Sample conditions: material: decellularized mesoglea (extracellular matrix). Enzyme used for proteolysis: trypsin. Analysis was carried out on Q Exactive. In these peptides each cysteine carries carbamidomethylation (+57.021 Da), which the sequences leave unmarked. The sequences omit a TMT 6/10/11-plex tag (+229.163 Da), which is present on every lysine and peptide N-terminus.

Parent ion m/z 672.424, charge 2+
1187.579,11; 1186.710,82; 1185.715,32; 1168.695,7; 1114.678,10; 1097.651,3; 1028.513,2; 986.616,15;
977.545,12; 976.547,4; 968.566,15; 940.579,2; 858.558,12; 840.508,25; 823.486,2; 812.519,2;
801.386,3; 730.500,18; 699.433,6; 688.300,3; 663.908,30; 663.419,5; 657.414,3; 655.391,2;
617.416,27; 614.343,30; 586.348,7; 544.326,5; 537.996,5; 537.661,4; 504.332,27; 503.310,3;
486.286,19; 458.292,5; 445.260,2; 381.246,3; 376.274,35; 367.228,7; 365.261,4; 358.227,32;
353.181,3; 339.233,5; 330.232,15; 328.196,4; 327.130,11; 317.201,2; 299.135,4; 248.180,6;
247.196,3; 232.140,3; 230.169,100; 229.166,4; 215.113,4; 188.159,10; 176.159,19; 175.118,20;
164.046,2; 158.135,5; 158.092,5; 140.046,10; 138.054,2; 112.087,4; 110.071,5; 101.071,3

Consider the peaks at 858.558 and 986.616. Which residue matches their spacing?
Between the peaks lies a gap of 128.058, matching glutamine (Q), for which the residue mass is 128.059.

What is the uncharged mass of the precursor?
1342.833 Da, found by subtracting 1.00728 from the m/z and multiplying the difference by 2.

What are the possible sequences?
  QQQLLQK (0.99)

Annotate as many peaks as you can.
101.071 [Imm-Q]; 230.169 [cleaved tag]; 330.232 [a1]; 358.227 [b1]; 376.274 [y1]; 458.292 [a2]; 486.286 [b2]; 504.332 [y2]; 586.348 [a3]; 614.343 [b3]; 617.416 [y3]; 663.419 [parent-H2O++]; 663.908 [parent-NH3++]; 730.500 [y4]; 812.519 [a5]; 823.486 [b5-NH3]; 840.508 [b5]; 858.558 [y5]; 940.579 [a6]; 968.566 [b6]; 986.616 [y6]

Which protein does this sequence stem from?
Dynein light intermediate chain (NEMVEDRAFT_v1g40628, A7RRH9), residues 327 to 333.

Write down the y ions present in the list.
y1, y2, y3, y4, y5 and y6.

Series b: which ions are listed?
b1, b2, b3, b5 and b6.